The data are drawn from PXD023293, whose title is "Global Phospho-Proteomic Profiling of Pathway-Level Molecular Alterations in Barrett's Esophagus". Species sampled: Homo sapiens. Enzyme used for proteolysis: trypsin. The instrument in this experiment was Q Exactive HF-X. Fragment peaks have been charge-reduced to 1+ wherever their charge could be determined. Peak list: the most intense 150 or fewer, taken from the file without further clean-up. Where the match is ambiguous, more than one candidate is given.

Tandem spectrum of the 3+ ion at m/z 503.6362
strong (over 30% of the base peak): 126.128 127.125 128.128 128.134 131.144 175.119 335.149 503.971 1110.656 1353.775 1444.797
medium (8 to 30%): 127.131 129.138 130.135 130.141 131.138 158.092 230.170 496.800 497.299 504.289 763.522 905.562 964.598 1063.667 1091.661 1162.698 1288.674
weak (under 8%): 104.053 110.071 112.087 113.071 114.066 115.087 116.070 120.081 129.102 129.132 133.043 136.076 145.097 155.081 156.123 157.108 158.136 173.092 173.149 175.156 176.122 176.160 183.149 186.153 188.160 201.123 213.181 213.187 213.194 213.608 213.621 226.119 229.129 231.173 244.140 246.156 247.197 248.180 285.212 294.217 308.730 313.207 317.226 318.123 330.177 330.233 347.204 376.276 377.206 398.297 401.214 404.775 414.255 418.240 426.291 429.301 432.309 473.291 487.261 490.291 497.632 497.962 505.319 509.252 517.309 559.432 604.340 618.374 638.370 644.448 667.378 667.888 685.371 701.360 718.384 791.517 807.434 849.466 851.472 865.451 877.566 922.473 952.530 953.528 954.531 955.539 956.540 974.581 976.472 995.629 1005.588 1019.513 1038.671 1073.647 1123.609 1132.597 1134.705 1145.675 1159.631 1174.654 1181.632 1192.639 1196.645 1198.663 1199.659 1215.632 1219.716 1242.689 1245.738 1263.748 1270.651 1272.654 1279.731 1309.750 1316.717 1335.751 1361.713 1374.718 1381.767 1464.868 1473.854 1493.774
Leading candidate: [+229.1629]-K[+229.1629]GFNSVATAR - 99%
Calculated mass: 1507.8877 Da
Backbone bonds with an ion: 9 of 9
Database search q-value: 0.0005
Protein match: Epoxide hydrolase 1 (EPHX1, P07099)
Location: 197-206
Order not fixed by the main ion series: none
Explained peaks: 175.119: y1, 246.156: y2, 347.204: y3, 418.240: y4, 517.309: y5, 604.340: y6, 718.384: y7, 865.451: y8, 922.473: y9, 294.217: b1²⁺, 644.448: b2, 791.517: b3, 905.562: b4, 496.800: b5²⁺, 1091.661: b6, 1162.698: b7, 1263.748: b8, 157.108: y1-H2O, 158.092: y1-NH3, 229.129: y2-NH3, 330.177: y3-NH3, 401.214: y4-NH3, 701.360: y7-NH3, 974.581: b5-H2O, 1073.647: b6-H2O, 1145.675: b7-NH3, 1245.738: b8-H2O, 559.432: a1, 763.522: a3, 877.566: a4, 1063.667: a6, 1134.705: a7, 497.962: p-NH3³⁺, 112.087: Imm-R-NH3, 120.081: Imm-F, 230.170: tag ion, 126.128: tag reporter, 127.125: tag reporter, 127.131: tag reporter, 128.128: tag reporter, 128.134: tag reporter, 129.132: tag reporter, 129.138: tag reporter, 130.135: tag reporter, 130.141: tag reporter, 131.138: tag reporter, 131.144: tag reporter, 176.122: y1 isotope, 231.173: tag ion isotope, 497.299: b5²⁺ isotope